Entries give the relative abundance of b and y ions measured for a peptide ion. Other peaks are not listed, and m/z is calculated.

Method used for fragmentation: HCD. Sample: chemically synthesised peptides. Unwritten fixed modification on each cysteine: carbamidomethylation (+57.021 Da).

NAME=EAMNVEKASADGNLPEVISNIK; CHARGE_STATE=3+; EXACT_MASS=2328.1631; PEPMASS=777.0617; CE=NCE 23
(147.113;2) y1,
(201.087;4) b2,
(332.127;2) b3,
(450.263;57) y8 2+,
(461.272;6) y4,
(506.806;4) y9 2+,
(545.239;4) b5,
(574.356;6) y5,
(602.269;4) b12 2+,
(659.291;17) b13 2+,
(673.424;6) y6,
(715.833;28) b14 2+,
(802.467;4) y7,
(873.413;2) b8,
(892.973;4) y17 2+,
(899.520;100) y8,
(999.529;2) y19 2+,
(1012.604;4) y9,
(1031.483;2) b10,
(1065.049;4) y20 2+,
(1317.574;9) b13,
(1430.658;11) b14
END

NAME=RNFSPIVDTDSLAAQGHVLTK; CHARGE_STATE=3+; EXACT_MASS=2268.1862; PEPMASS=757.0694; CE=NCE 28
(147.113;20) y1,
(248.160;25) y2,
(271.151;2) b2,
(301.656;11) b5 2+,
(358.198;7) b6 2+,
(361.245;18) y3,
(391.730;5) y7 2+,
(407.732;14) b7 2+,
(418.220;5) b3,
(427.248;14) y8 2+,
(460.313;9) y4,
(462.767;20) y9 2+,
(465.246;11) b8 2+,
(505.252;32) b4,
(515.769;20) b9 2+,
(519.309;7) y10 2+,
(562.825;14) y11 2+,
(573.283;16) b10 2+,
(597.372;9) y5,
(616.799;36) b11 2+,
(620.338;5) y12 2+,
(654.393;50) y6,
(670.862;5) y13 2+,
(673.341;5) b12 2+,
(708.859;11) b13 2+,
(715.389;86) b6,
(728.376;14) y14 2+,
(744.378;5) b14 2+,
(782.452;36) y7,
(814.457;66) b7,
(836.918;5) b16 2+,
(853.489;82) y8,
(882.978;2) y17 2+,
(905.448;23) b17 2+,
(924.526;100) y9,
(929.484;43) b8,
(954.982;20) b18 2+,
(1011.524;16) b19 2+,
(1030.532;9) b9,
(1037.610;18) y10,
(1062.048;5) b20 2+,
(1124.642;18) y11,
(1145.559;27) b10,
(1232.591;34) b11,
(1239.669;18) y12,
(1340.717;5) y13,
(1345.675;11) b12,
(1416.712;7) b13,
(1455.744;9) y14,
(1554.812;2) y15,
(1672.829;5) b16
END

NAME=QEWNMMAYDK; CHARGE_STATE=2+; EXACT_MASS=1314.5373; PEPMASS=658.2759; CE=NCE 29
(147.113;45) y1,
(258.108;48) b2,
(262.140;78) y2,
(425.203;71) y3,
(444.188;7) b3,
(496.240;88) y4,
(529.725;6) y8 2+,
(558.231;3) b4,
(627.281;88) y5,
(689.271;2) b5,
(758.321;66) y6,
(820.312;1) b6,
(872.364;85) y7,
(1058.443;100) y8,
(1169.439;4) b9,
(1187.486;13) y9
END

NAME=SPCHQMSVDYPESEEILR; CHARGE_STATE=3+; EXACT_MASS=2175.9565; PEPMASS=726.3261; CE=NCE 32
(175.119;11) y1,
(185.092;3) b2,
(288.203;5) y2,
(305.624;2) b5 2+,
(371.144;5) b6 2+,
(401.287;8) y3,
(414.660;8) b7 2+,
(464.194;2) b8 2+,
(482.182;6) b4,
(486.753;64) y8 2+,
(521.708;23) b9 2+,
(530.330;14) y4,
(568.285;7) y9 2+,
(603.239;1) b10 2+,
(610.240;14) b5,
(651.766;1) b11 2+,
(659.372;10) y5,
(741.281;14) b6,
(746.404;53) y6,
(828.313;10) b7,
(875.447;35) y7,
(927.381;5) b8,
(972.500;100) y8,
(1042.408;35) b9,
(1135.563;9) y9,
(1205.471;13) b10,
(1250.590;8) y10
END

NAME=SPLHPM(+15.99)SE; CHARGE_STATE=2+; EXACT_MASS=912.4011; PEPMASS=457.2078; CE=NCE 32
(148.060;47) y1,
(185.092;30) b2,
(235.092;48) y2,
(266.648;2) b5 2+,
(298.176;4) b3,
(340.165;20) b6 2+,
(382.128;7) y3,
(383.681;3) b7 2+,
(413.692;35) y7 2+,
(435.235;56) b4,
(479.181;100) y4,
(532.288;8) b5,
(616.240;8) y5,
(679.323;27) b6,
(729.324;22) y6,
(766.355;11) b7,
(826.376;17) y7
END